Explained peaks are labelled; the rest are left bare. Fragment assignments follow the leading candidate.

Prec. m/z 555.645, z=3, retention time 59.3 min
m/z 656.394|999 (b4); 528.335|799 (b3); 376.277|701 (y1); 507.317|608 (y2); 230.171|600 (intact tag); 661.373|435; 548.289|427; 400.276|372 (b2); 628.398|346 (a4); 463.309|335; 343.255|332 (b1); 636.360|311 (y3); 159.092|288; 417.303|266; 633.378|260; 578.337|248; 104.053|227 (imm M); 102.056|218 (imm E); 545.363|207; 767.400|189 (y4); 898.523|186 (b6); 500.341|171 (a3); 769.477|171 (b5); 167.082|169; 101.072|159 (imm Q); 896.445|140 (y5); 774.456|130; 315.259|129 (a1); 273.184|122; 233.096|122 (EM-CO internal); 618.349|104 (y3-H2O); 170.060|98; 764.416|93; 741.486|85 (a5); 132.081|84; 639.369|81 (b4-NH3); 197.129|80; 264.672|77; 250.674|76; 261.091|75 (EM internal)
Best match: [TMT6plex]-IGQQIEMEMK[TMT6plex]
Confidence in the match: 99%
Not ruled out: none
PTMs: a TMT 6/10/11-plex tag on the N-terminus and a TMT 6/10/11-plex tag on K10 | Monoisotopic mass: 1663.9043 Da | Cleavages seen: 9 of 9 | From protein: Titin (Ttn, A2ASS6) | Residues: 3450-3459

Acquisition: Sample from Mus musculus. Recorded for this sample: material: skeletal muscle. Proteins were subjected to digestion with trypsin. Note that the instrument was Q Exactive HF.